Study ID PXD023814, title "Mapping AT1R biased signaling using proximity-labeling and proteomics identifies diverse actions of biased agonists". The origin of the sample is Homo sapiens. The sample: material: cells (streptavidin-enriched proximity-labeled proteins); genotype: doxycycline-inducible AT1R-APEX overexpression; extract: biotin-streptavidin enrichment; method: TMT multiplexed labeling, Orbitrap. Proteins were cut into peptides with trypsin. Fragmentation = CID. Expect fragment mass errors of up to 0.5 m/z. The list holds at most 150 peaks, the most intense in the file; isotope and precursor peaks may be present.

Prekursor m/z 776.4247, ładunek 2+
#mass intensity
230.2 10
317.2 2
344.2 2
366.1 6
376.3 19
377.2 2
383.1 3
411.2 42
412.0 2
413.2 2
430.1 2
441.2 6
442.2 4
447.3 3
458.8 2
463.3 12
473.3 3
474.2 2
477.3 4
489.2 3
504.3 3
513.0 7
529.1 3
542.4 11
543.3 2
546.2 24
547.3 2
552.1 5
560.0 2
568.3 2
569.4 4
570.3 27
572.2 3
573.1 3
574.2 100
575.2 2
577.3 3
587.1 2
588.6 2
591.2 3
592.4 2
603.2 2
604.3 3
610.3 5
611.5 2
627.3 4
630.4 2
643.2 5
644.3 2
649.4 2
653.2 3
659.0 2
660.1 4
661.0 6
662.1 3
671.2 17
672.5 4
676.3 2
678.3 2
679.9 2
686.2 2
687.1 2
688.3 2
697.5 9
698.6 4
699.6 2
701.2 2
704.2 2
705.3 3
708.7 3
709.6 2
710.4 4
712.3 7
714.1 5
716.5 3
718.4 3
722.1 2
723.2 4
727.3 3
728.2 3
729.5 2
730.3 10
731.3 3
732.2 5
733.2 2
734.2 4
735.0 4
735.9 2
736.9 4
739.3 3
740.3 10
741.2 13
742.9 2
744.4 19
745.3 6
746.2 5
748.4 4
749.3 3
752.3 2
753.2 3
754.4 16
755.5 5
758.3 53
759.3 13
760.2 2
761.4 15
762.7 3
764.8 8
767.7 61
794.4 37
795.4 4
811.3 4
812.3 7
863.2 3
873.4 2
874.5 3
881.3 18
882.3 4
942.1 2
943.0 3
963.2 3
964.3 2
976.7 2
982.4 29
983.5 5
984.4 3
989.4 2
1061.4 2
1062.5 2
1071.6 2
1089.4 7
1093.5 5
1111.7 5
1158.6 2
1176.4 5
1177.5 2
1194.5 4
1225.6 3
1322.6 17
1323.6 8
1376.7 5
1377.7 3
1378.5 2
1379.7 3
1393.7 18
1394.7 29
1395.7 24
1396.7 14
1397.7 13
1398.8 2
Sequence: (+229.16)-PNETSPSFSK(+229.16) (0.99)
Mods: a TMT 6/10/11-plex tag on the N-terminus and a TMT 6/10/11-plex tag on K10; Error: +0.1 ppm; Explained intensity: 37%; Backbone bonds with an ion: 8 of 9; From protein: Ataxin-2 (ATXN2, Q99700); Measured neutral mass: 1550.835 Da
Peak annotations: 376.3 (y1 +K(+229.16)); 463.3 (y2 +S); 610.3 (y3 +F); 697.5 (y4 +S); 794.4 (y5 +P); 881.3 (y6 +S); 982.4 (y7 +T); 1225.6 (y9 +NE); 570.3 (b3 +(+229.16)-PNE); 671.2 (b4 +T); 758.3 (b5 +S); 1089.4 (b8 +PSF); 1176.4 (b9 +S); 1093.5 (y8-18); 552.1 (b3-18); 653.2 (b4-18); 740.3 (b5-18); 741.2 (b5-17); 542.4 (a3); 643.2 (a4); 730.3 (a5); 767.7 (parent-18(2+)); 377.2 (y1 iso1); 698.6 (y4 iso1); 759.3 (b5 iso1); 795.4 (y5 iso1); 882.3 (y6 iso1); 983.5 (y7 iso1); 1177.5 (b9 iso1)